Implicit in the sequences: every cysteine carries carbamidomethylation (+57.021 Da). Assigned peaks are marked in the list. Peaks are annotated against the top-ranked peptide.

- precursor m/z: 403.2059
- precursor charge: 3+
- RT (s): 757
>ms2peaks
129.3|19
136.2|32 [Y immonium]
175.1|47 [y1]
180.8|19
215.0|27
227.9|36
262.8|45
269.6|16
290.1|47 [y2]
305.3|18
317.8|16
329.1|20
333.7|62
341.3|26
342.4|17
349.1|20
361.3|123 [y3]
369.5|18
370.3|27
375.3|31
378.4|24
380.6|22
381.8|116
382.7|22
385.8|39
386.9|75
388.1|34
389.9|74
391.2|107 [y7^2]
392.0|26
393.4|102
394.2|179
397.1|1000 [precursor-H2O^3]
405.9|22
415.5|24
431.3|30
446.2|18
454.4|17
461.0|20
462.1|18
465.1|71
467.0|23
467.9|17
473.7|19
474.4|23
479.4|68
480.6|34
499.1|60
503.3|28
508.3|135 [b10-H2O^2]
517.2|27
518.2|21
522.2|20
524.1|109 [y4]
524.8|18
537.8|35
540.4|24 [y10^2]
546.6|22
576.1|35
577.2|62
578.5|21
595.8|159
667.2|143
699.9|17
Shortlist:
1. QGLKGAEYADR (0.90)
Mods: none
Calculated mass: 1206.5993 Da
Precursor error: -2.8 ppm
Intensity explained: 42%
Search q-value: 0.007
Protein match: Amino acid ABC transporter ATP-binding protein (PAAT family) (C8U37_101160, A0A2T5IR73)
Location: 69-79
Taxon: Trichococcus patagoniensis
Observed mass: 1206.596 Da
Residues the ladder does not order: G2-K4, G5-E7

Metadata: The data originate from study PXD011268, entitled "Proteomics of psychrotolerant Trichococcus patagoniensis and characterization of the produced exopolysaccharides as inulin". The sample analysed here came from Trichococcus patagoniensis. Sample conditions: strain: DSM 18806T; material: cells; treatment: growth at 30 °C; extract: French press lysate, in-gel tryptic digest; fraction: gel slice d. The proteins were cleaved with trypsin. Instrument: LTQ Orbitrap, CID. Expect fragment mass errors of up to 0.5 m/z.